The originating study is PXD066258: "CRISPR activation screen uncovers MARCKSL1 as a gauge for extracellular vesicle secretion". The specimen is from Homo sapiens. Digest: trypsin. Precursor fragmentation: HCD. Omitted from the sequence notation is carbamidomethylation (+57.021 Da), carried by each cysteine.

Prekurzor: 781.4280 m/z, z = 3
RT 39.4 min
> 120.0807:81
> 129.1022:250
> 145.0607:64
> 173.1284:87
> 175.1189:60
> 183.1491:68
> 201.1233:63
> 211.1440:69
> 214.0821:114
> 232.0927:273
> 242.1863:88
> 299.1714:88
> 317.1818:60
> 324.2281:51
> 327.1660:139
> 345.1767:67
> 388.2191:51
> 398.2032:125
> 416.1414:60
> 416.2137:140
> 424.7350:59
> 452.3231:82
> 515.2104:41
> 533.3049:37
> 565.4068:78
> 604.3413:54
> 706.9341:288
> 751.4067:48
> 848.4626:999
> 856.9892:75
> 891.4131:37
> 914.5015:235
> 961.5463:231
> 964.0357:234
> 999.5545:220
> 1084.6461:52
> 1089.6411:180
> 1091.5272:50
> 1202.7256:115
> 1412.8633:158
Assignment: SGSLAVDNADPILKIPFASLASR
Confidence: 0.99
Mods: none; Molecular formula: C104H172N28O33; Precursor mass error: -0.8 ppm; Bond coverage: 15 of 22; Protein match: Glycogen debranching enzyme (AGL, P35573)
Annotated peaks: imm. F (120.0807), b2 (145.0607), internal-SL-CO (173.1284), y1 (175.1189), internal-PI-CO (183.1491), internal-SL (201.1233), internal-PI (211.1440), b3-H2O (214.0821), b3 (232.0927), internal-LK (242.1863), a4 (317.1818), internal-PIL (324.2281), b4-H2O (327.1660), b4 (345.1767), a5 (388.2191), b5-H2O (398.2032), internal-DNAD (416.1414), b5 (416.2137), y8++ (424.7350), internal-PILK (452.3231), y5 (533.3049), internal-PILKI (565.4068), y6 (604.3413), y13++ (706.9341), y7 (751.4067), y8 (848.4626), y16++ (856.9892), y17++ (914.5015), y9 (961.5463), y18++ (964.0357), y19++ (999.5545), y10 (1089.6411), y11 (1202.7256), y13 (1412.8633)